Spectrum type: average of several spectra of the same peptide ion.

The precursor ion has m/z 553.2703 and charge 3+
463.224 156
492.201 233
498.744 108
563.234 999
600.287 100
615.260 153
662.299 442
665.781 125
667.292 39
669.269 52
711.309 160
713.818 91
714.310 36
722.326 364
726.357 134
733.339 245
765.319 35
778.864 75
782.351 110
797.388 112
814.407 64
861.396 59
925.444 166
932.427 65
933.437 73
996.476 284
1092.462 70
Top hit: TLLTHC[Carbamidomethyl]AQAVASDDR
Est. probability: 99%
Modifications: carbamidomethylation on C6
Theoretical neutral mass: 1656.7890 Da
Explained intensity: 88%
Fragment ions: {"463.224": "b8++", "492.201": "y4+", "498.744": "b9++", "563.234": "y5+", "615.260": "y11++", "662.299": "y6+", "665.781": "y12++", "713.818": "y13-NH3++", "714.310": "y13-NH3++ iso1", "722.326": "y13++", "726.357": "b6+", "733.339": "y7+", "778.864": "y14++", "797.388": "b7+", "861.396": "y8+", "925.444": "b8+", "932.427": "y9+", "933.437": "y9+ iso1", "996.476": "b9+", "1092.462": "y10+"}

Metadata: Organism: Zea mays. Precursors were fragmented using CID.